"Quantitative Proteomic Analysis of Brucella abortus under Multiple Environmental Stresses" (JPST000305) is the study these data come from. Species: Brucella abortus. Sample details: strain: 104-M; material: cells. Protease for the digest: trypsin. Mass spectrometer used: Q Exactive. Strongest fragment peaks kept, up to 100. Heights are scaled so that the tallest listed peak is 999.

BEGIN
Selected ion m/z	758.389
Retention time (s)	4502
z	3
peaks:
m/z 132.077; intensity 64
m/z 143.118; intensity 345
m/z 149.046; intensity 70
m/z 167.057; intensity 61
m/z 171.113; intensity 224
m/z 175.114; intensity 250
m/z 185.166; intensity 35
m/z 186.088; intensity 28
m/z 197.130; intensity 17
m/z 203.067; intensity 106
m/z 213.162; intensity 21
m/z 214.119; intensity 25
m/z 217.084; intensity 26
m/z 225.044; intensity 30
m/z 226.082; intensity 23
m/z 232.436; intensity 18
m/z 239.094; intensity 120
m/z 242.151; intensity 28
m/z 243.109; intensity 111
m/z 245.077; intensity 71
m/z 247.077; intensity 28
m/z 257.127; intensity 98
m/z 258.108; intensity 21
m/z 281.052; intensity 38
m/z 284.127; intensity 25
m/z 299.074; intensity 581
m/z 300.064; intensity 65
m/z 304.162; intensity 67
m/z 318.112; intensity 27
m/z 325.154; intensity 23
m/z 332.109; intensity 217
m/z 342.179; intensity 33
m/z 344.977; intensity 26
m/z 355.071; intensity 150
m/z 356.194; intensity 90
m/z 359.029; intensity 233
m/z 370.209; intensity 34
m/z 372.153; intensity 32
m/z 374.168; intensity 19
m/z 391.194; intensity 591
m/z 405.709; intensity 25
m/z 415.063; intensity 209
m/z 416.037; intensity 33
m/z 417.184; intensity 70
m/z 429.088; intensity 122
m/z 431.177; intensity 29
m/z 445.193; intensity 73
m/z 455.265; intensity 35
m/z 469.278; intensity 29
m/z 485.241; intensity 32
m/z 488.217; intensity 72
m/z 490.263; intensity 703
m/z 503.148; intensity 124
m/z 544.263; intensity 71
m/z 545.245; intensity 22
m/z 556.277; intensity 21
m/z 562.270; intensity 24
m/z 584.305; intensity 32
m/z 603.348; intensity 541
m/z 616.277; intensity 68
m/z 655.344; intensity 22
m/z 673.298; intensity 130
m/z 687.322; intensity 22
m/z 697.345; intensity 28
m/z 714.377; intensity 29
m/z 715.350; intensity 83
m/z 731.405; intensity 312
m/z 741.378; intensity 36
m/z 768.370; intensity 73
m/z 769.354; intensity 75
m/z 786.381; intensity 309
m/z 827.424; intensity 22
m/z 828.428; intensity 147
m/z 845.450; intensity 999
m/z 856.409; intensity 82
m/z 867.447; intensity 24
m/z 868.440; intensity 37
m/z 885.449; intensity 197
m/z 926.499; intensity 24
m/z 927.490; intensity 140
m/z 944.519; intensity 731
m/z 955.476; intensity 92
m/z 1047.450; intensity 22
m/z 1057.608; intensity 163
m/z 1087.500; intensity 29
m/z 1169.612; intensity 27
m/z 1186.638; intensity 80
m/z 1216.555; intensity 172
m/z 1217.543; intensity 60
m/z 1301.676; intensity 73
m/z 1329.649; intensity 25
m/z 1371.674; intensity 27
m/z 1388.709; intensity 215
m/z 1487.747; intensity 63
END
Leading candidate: AVMDAGQLVSDEIVNQIVSER
Posterior probability: 99%
Modifications: none
Calculated mass: 2272.1369 Da
Explained intensity: 71%
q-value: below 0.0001
From protein: Adenylate kinase (adk, Q57CS9)
Neutral mass: 2272.145 Da
Order taken from the database: A1-V2, M3-D4, E20-R21
Annotated peaks: a2 at 143.118 | b2 at 171.113 | LV-CO internal at 185.166 | GQ internal at 186.088 | SD internal at 203.067 | LV internal at 213.162 | VN internal at 214.119 | SE internal at 217.084 | QL internal at 242.151 | NQ internal at 243.109 | DE internal at 245.077 | MD internal at 247.077 | AGQ internal at 257.127 | y2 at 304.162 | MDA internal at 318.112 | SDE internal at 332.109 | VNQ internal at 342.179 | NQI internal at 356.194 | AGQL internal at 370.209 | DAGQ internal at 372.153 | y3-NH3 at 374.168 | y3 at 391.194 | b4 at 417.184 | VSDE internal at 431.177 | SDEI internal at 445.193 | IVNQ internal at 455.265 | b5 at 488.217 | y4 at 490.263 | b6 at 545.245 | y5 at 603.348 | b7 at 673.298 | y6-NH3 at 714.377 | y6 at 731.405 | b8-H2O at 768.370 | b8-NH3 at 769.354 | b8 at 786.381 | y7-NH3 at 828.428 | y7 at 845.450 | b9-H2O at 867.447 | b9 at 885.449 | y8-H2O at 926.499 | y8-NH3 at 927.490 | y8 at 944.519 | y9 at 1057.608 | b11 at 1087.500 | y10-NH3 at 1169.612 | y10 at 1186.638 | b12 at 1216.555 | y11 at 1301.676 | b13 at 1329.649 | y12-NH3 at 1371.674 | y12 at 1388.709